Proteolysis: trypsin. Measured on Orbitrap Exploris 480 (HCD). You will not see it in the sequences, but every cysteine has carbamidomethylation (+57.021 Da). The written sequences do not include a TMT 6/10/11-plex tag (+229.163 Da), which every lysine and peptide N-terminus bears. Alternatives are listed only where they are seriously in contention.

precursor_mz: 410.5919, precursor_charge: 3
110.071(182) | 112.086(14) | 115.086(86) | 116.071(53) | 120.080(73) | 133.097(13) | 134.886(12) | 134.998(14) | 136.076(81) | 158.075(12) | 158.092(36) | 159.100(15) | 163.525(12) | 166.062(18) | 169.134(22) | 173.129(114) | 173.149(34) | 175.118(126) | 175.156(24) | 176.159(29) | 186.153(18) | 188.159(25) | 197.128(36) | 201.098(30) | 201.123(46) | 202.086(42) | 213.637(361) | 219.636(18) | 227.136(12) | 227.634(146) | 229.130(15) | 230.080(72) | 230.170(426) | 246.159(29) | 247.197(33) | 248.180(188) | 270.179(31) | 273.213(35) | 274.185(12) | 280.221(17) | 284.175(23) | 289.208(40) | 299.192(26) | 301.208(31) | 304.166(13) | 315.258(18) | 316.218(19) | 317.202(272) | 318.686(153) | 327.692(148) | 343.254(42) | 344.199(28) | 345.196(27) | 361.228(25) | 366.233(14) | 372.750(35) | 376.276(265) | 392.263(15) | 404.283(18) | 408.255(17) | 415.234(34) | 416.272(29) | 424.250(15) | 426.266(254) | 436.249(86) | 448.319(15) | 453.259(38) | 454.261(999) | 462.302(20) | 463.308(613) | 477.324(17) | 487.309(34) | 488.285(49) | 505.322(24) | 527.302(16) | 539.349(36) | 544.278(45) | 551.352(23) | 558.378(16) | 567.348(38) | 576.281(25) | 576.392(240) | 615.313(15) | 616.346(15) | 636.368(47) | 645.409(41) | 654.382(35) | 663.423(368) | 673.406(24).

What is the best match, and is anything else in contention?
SHISLSK
Chance of being right: 0.98

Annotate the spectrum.
imm(H) at 110.071, IS-CO internal at 173.129, IS internal at 201.123, b2++ at 227.634, whole tag at 230.170, b3++ at 284.175, a1 at 289.208, b1 at 317.202, b4-H2O++ at 318.686, b4++ at 327.692, y1 at 376.276, a2 at 426.266, b2-H2O at 436.249, b2 at 454.261, y2 at 463.308, a3 at 539.349, y3-H2O at 558.378, b3 at 567.348, y3 at 576.392, b4-H2O at 636.368, y4-H2O at 645.409, b4 at 654.382, y4 at 663.423